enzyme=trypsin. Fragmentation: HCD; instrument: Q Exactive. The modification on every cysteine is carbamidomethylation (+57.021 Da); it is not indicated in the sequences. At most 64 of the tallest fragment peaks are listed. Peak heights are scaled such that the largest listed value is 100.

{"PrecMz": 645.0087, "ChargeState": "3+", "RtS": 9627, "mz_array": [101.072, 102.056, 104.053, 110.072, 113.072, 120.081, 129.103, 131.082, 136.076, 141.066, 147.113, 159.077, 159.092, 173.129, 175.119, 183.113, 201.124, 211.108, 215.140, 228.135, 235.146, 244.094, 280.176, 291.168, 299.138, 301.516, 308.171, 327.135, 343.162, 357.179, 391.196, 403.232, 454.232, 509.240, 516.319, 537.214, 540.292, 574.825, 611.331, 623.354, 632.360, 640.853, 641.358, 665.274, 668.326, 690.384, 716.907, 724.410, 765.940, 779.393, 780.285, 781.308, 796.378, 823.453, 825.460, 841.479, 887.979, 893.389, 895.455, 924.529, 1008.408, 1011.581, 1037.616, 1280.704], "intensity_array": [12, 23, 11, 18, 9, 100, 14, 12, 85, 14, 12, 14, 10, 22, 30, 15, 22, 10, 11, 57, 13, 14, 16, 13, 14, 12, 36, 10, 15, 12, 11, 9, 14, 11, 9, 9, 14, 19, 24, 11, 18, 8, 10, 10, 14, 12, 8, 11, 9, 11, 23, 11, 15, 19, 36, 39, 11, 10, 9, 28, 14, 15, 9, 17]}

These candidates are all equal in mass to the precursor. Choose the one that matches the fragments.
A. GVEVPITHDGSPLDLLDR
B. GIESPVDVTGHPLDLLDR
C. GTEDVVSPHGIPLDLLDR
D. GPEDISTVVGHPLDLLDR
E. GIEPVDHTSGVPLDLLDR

C
b and y ions matched: 4 for A, 4 for B, 11 for C, 5 for D and 4 for E.

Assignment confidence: confident, 99%
Matched peaks: y7 841.479; y1 175.119; immonium E 102.056; y10++ 574.825; y15++ 823.453; immonium H 110.072; y9 1011.581; b2 159.077; b2-H2O 141.066; a2 131.082; y11++ 623.354; y16++ 887.979; y14++ 765.940; y4 516.319; y3 403.232
Looks chimeric with: LNYYVGGEIVTIAHLDR (3+), giving b2 228.135; b3 391.196; y4 540.292; y5 611.331; y6 724.410; y7 825.460; y8 924.529; y9 1037.616; y12 1280.704